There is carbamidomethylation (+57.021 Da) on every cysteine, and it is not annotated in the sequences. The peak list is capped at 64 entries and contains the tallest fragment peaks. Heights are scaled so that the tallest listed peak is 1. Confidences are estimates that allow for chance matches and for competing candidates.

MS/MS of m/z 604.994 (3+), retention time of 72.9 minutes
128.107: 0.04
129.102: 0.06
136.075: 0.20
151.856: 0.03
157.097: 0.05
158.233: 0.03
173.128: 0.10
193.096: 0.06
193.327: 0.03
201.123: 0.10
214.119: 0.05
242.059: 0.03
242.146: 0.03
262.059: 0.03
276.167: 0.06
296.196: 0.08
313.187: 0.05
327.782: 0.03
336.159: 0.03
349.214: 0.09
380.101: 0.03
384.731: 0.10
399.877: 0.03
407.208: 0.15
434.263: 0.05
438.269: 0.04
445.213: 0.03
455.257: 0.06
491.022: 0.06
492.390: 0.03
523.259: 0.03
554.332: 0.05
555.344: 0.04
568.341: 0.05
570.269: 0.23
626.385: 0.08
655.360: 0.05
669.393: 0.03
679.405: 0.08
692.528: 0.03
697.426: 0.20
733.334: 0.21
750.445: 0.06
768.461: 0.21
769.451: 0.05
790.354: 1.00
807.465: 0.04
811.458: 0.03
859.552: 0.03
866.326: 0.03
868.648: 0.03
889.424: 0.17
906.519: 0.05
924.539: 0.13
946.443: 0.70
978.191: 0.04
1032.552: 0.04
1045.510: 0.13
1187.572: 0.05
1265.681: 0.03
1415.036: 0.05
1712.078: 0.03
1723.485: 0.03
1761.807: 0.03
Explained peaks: 276.167: y2; 407.208: y3; 570.269: y4; 733.334: y5; 790.354: y6; 889.424: y7; 445.213: y7²⁺; 946.443: y8; 1045.510: y9; 523.259: y9²⁺; 1187.572: y11; 201.123: b2; 555.344: b6; 626.385: b7; 697.426: b8; 768.461: b9; 924.539: b11; 296.196: b3-H2O; 679.405: b8-H2O; 750.445: b9-H2O; 173.128: a2; 129.102: internal VG-CO; 157.097: internal VG; 214.119: internal AAA; 313.187: internal GALA; 136.075: imm Y
Match: VTLGALAAAVGVGYYMTR
Chance of being right: 0.99
Modified residues: none; Formula: C82H133N21O23S; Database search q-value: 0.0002; Protein: Uncharacterized protein C1393.12 (SPCC1393.12, O94724); Residues: 5-22; Organism: Schizosaccharomyces pombe

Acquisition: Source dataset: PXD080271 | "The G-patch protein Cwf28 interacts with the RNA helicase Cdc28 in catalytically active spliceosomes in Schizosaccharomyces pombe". Species of origin: Schizosaccharomyces pombe. The sample: strain: h- cwf28-TAP::KanMX4; genotype: Cwf28 C-terminally TAP-tagged; material: tandem affinity purification eluate from cells; treatment: bait: Cwf28-TAP; medium: YE + 5S, 32 °C; extract: tandem affinity purification, tryptic digest. Enzyme: trypsin. Instrument used: LTQ Orbitrap Elite. Fragmentation used: HCD.